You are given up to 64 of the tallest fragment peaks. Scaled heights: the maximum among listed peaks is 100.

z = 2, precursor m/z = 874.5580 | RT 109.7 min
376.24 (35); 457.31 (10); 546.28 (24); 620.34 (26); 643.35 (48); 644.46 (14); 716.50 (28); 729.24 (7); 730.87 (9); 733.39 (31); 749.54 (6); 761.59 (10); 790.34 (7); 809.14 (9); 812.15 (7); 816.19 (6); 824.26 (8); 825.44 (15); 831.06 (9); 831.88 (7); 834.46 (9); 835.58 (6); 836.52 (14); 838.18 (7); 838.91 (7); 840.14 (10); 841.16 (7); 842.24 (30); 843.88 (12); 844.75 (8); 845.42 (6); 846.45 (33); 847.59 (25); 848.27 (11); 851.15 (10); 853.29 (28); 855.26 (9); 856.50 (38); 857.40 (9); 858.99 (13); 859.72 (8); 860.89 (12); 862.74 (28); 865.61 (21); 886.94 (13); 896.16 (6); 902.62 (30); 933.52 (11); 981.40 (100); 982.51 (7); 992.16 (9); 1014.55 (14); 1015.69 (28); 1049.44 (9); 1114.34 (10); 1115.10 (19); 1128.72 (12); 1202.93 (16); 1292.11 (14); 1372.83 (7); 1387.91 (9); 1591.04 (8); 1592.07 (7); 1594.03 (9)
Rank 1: [TMT6plex]-NLYIISVK[Acetyl]GIK[TMT6plex]
Confidence: 99%
PTMs: a TMT 6/10/11-plex tag on the N-terminus, acetylation on K8 and a TMT 6/10/11-plex tag on K11 | Calculated monoisotopic mass: 1747.1013 Da | Matched intensity: 31% | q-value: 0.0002 | From protein: Large ribosomal subunit protein uL14 (RPL23, P62829) | Measured neutral mass: 1747.101 Da | Order not shown by the fragments: N1-L2, G9-I10
Peak identities:
376.24 (35) = y(1); 457.31 (10) = b(2); 546.28 (24) = y(3); 620.34 (26) = b(3); 643.35 (48) = none; 644.46 (14) = none; 716.50 (28) = y(4); 729.24 (7) = none; 730.87 (9) = none; 733.39 (31) = b(4); 749.54 (6) = none; 761.59 (10) = none; 790.34 (7) = none; 809.14 (9) = none; 812.15 (7) = none; 816.19 (6) = none; 824.26 (8) = none; 825.44 (15) = none; 831.06 (9) = none; 831.88 (7) = none; 834.46 (9) = none; 835.58 (6) = none; 836.52 (14) = none; 838.18 (7) = none; 838.91 (7) = none; 840.14 (10) = none; 841.16 (7) = none; 842.24 (30) = none; 843.88 (12) = none; 844.75 (8) = none; 845.42 (6) = none; 846.45 (33) = b(5); 847.59 (25) = none; 848.27 (11) = none; 851.15 (10) = none; 853.29 (28) = none; 855.26 (9) = none; 856.50 (38) = none; 857.40 (9) = none; 858.99 (13) = none; 859.72 (8) = none; 860.89 (12) = none; 862.74 (28) = none; 865.61 (21) = parent-H2O++; 886.94 (13) = none; 896.16 (6) = none; 902.62 (30) = y(6); 933.52 (11) = b(6); 981.40 (100) = none; 982.51 (7) = none; 992.16 (9) = none; 1014.55 (14) = b(7)-H2O; 1015.69 (28) = y(7); 1049.44 (9) = none; 1114.34 (10) = none; 1115.10 (19) = none; 1128.72 (12) = y(8); 1202.93 (16) = none; 1292.11 (14) = none; 1372.83 (7) = b(10); 1387.91 (9) = y(10)-NH3; 1591.04 (8) = none; 1592.07 (7) = none; 1594.03 (9) = none

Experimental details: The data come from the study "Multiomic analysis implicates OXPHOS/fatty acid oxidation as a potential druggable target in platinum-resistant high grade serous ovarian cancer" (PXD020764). Source organism: Homo sapiens. Conditions of this sample: material: cells; health: high grade serous ovarian cancer; extract: acetyl-lysine peptide enrichment (acetylome); multiplexed conditions: cell line pairs (platinum-sensitive and resistant), carboplatin 8 h, 24 h or vehicle, plus bridge channel. For digestion, trypsin was used. Fragmentation: CID; instrument: Orbitrap Fusion. Fragment tolerance: 0.5 m/z.